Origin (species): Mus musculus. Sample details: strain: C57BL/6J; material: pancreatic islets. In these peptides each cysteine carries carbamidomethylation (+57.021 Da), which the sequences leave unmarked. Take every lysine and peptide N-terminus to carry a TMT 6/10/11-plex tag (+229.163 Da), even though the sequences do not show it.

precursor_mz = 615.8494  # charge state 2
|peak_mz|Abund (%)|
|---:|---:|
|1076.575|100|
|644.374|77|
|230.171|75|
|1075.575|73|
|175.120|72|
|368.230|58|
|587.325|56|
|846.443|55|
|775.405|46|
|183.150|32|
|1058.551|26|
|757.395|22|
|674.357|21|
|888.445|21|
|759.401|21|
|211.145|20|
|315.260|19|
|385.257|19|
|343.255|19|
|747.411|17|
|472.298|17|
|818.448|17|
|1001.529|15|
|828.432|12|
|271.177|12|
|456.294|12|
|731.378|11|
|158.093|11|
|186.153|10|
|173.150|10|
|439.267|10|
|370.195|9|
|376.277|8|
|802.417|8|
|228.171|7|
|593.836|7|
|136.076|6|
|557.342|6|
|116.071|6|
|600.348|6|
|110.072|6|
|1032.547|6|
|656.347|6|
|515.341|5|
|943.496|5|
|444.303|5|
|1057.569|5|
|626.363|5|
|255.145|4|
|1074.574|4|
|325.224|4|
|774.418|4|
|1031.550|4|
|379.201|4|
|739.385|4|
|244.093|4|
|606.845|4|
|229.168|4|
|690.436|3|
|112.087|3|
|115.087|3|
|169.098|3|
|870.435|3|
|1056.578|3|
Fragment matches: 112.087 [immonium R-NH3]; 158.093 [y1-NH3]; 169.098 [AP internal]; 175.120 [y1]; 183.150 [PI-CO internal]; 211.145 [PI internal]; 230.171 [intact tag]; 271.177 [y2-NH3]; 315.260 [a1]; 343.255 [b1]; 368.230 [y3-NH3]; 385.257 [y3]; 439.267 [y4-NH3]; 444.303 [a2]; 456.294 [y4]; 472.298 [b2]; 557.342 [y5]; 587.325 [b3]; 606.845 [precursor-H2O++]; 626.363 [y6-H2O]; 644.374 [y6]; 656.347 [b4-H2O]; 674.357 [b4]; 747.411 [a5]; 757.395 [b5-H2O]; 759.401 [y7]; 775.405 [b5]; 818.448 [a6]; 828.432 [b6-H2O]; 846.443 [b6]; 870.435 [y8-H2O]; 888.445 [y8]; 943.496 [b7]; 1056.578 [b8]
Peptide candidates:
- LEN(deam)STAPIR	99%
Elemental formula: C50[13C]4H92N13[15N]O18 | Calculated mass: 1229.6819 Da | Error: +1.9 ppm | Species: Mus musculus